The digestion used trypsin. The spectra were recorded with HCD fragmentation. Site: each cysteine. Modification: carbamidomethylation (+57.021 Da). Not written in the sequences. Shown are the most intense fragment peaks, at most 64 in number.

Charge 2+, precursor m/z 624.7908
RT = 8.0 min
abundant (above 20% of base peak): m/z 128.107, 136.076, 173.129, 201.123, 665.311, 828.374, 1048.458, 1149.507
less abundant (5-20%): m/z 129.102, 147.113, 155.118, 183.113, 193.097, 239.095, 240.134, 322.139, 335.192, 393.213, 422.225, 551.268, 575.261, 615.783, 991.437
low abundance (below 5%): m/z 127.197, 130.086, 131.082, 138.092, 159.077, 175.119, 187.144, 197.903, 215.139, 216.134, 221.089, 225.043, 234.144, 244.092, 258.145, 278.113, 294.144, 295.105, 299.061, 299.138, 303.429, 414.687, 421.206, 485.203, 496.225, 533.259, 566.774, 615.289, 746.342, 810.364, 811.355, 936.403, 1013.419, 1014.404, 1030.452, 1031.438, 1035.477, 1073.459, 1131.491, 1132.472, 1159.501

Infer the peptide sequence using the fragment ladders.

For precursor m/z 624.7908 and charge 2+: neutral mass 1247.567 Da.

Start at 19.018 (water plus a proton) and follow the y series from the C-terminus:
y1 147.113: +128.095 = K
y2 234.144: +87.031 = S
y3 335.192: +101.048 = T
y4 422.225: +87.033 = S
y5 551.268: +129.043 = E
y6 665.311: +114.043 = N
y7 828.374: +163.063 = Y
y8 991.437: +163.063 = Y
y9 1048.458: +57.021 = G
y10 1149.507: +101.049 = T
Whole peptide (MH+) minus the last y ion: 99.07 = V

b ions in order from the N-terminus, measured from a proton (1.007):
b2 201.123: +200.116 = a gap that fits L/I + S, or T + V (order open)
b3 258.145: +57.022 = G
b4 421.206: +163.061 = Y

The peptide comes out as VTGYYNESTSK, calculated mass 1247.567 Da.

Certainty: 0.99
Assigned peaks:
m/z 1048.458: y9
m/z 828.374: y7
m/z 173.129: a2
m/z 1149.507: y10
m/z 201.123: b2
m/z 136.076: immonium Y
m/z 665.311: y6
m/z 240.134: b3-18
m/z 991.437: y8
m/z 422.225: y4
m/z 129.102: y1-18
m/z 551.268: y5
m/z 393.213: a4
m/z 322.139: internal TGY
m/z 183.113: b2-18
m/z 335.192: y3
m/z 575.261: y10^2
m/z 147.113: y1
m/z 615.783: precursor-18^2
m/z 234.144: y2
m/z 258.145: b3
m/z 159.077: internal TG
m/z 1031.438: y9-17
m/z 1131.491: y10-18
m/z 1030.452: y9-18
m/z 496.225: y8^2
m/z 533.259: y5-18
m/z 130.086: y1-17
m/z 485.203: internal TGYY
m/z 244.092: internal NE
m/z 414.687: y7^2
m/z 421.206: b4
m/z 811.355: y7-17
m/z 810.364: y7-18
m/z 131.082: internal TG-28
m/z 278.113: internal YN
m/z 216.134: y2-18
m/z 1132.472: y10-17